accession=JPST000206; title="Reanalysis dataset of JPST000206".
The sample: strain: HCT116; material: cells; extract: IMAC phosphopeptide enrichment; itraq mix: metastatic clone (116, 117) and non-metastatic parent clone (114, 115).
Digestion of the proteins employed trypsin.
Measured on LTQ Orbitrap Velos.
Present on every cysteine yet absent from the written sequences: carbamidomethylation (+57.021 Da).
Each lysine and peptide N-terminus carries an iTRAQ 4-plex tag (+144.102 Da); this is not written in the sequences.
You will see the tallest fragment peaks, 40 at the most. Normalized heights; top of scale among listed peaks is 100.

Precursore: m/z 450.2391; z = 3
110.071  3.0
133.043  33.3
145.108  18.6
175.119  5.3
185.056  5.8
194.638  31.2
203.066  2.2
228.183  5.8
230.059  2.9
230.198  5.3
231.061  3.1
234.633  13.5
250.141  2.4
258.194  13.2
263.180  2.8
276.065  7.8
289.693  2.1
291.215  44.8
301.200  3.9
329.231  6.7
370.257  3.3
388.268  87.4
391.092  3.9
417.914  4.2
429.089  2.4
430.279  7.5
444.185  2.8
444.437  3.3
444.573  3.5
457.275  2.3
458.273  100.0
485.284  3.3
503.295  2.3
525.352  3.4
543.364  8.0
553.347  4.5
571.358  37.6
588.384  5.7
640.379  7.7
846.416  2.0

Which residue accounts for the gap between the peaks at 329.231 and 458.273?
Measured gap 129.042 versus residue mass 129.043: a match to glutamate (E).

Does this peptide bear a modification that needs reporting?
No.

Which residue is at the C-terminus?
K, lysine.

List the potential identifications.
IAELCDDPK
Conf.: very strong

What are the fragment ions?
y1 +K (291.215), y2 +P (388.268), y2 2+ (194.638), y3 +D (503.295), b1 +I (258.194), b2 +A (329.231), b3 +E (458.273), b4 +L (571.358), b6 +CD (846.416), y2-H2O (370.257), y3-H2O (485.284), b4-H2O (553.347), a1 (230.198), a3 (430.279), a4 (543.364), DD-CO internal (203.066), DD internal (231.061), CD internal (276.065), CDD internal (391.092), Imm-C(cam) (133.043), intact tag (145.108)

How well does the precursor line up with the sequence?
The deviation from the calculated m/z of 450.2389 is +0.5 ppm.